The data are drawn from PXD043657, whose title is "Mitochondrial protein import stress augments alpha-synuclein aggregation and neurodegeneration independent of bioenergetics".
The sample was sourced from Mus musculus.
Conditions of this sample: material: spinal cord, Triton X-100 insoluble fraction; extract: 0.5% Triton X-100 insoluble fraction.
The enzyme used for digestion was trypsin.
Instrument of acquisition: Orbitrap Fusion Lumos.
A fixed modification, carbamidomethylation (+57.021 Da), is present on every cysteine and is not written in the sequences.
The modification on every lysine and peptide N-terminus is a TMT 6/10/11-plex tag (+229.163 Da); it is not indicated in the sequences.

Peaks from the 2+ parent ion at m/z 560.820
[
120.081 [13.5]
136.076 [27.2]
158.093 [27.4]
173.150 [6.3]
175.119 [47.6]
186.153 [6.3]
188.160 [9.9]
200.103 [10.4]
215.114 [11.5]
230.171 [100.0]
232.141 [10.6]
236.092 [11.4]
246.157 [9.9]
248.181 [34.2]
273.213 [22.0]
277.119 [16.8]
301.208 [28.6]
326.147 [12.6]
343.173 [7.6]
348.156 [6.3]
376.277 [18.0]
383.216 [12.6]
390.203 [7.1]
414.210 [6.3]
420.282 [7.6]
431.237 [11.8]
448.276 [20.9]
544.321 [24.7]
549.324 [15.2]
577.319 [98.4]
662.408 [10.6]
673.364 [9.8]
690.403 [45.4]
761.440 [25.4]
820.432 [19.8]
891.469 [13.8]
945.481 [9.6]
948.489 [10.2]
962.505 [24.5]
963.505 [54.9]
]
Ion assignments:
| m/z | ion |
|---|---|
| 175.119 | y(1)+ |
| 232.141 | y(2)+ |
| 431.237 | y(4)+ |
| 544.321 | y(5)+ |
| 673.364 | y(6)+ |
| 820.432 | y(7)+ |
| 301.208 | b(1)+ |
| 448.276 | b(2)+ |
| 577.319 | b(3)+ |
| 690.403 | b(4)+ |
| 761.440 | b(5)+ |
| 158.093 | y(1)-NH3+ |
| 215.114 | y(2)-NH3+ |
| 343.173 | y(3)-NH3+ |
| 414.210 | y(4)-NH3+ |
| 273.213 | a(1)+ |
| 420.282 | a(2)+ |
| 549.324 | a(3)+ |
| 662.408 | a(4)+ |
| 200.103 | int AQ |
| 277.119 | int FE |
| 390.203 | int FEI |
| 120.081 | F immonium |
| 230.171 | cleaved tag |
Possible peptides:
1. AFEIAQGR (0.99)
PTMs: only the fixed ones; Chemical formula: C47[13C]4H82N13[15N]O14; Calculated monoisotopic mass: 1119.6239 Da; Explained intensity: 69%; Bond coverage: 7 of 7; Source protein: Acyl-Coenzyme A dehydrogenase family, member 12 (Acad12, D3Z7X0); Protein positions: 397-404; Organism: Mus musculus; Measured neutral mass: 1119.625 Da; Order not fixed by the main ion series: none